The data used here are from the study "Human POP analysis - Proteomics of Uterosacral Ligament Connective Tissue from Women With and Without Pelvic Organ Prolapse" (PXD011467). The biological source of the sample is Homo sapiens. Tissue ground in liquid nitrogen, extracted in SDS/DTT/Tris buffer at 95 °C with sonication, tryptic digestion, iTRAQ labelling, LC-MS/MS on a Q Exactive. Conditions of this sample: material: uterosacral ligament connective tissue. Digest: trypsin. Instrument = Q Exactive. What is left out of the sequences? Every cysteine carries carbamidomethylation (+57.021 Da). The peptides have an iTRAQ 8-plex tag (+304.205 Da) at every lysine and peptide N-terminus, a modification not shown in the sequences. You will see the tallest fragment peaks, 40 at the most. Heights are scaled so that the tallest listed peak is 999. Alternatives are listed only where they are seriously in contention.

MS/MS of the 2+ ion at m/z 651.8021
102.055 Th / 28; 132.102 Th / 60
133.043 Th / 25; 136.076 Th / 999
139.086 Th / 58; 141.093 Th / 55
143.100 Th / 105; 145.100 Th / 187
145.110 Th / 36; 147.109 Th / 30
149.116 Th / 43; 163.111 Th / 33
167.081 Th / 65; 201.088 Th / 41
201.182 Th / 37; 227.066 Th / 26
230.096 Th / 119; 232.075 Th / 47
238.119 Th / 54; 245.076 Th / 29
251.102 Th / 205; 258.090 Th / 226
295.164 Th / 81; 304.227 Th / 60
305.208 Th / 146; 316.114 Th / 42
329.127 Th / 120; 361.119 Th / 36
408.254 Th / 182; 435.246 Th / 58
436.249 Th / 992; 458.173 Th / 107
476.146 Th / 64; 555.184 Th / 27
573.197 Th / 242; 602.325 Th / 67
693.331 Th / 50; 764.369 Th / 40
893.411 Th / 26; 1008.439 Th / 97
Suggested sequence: MPCAEDYL, probability 99%
Modified residues: only the fixed ones
Calculated mass: 1301.5939 Da
Precursor error: -3.2 ppm
Cleavages seen: 6 of 7
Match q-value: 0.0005
Source protein: Albumin (ALB, P02768)
Protein's organism: Homo sapiens
Precursor neutral mass: 1301.590 Da
Stretches of unproven order: P2-C3
Ions assigned: {"102.055": "Imm-E", "132.102": "y1+", "133.043": "Imm-C(cam)", "136.076": "Imm-Y", "227.066": "int(ED-H2O)", "230.096": "int(PC-CO)", "232.075": "int(CA)", "245.076": "int(ED)", "258.090": "int(PC)", "295.164": "y2+", "305.208": "cleaved tag", "316.114": "int(AED)", "329.127": "int(PCA)", "408.254": "a1+", "436.249": "b1+", "476.146": "int(CAED)", "573.197": "int(PCAED)", "693.331": "b3+", "764.369": "b4+", "893.411": "b5+", "1008.439": "b6+"}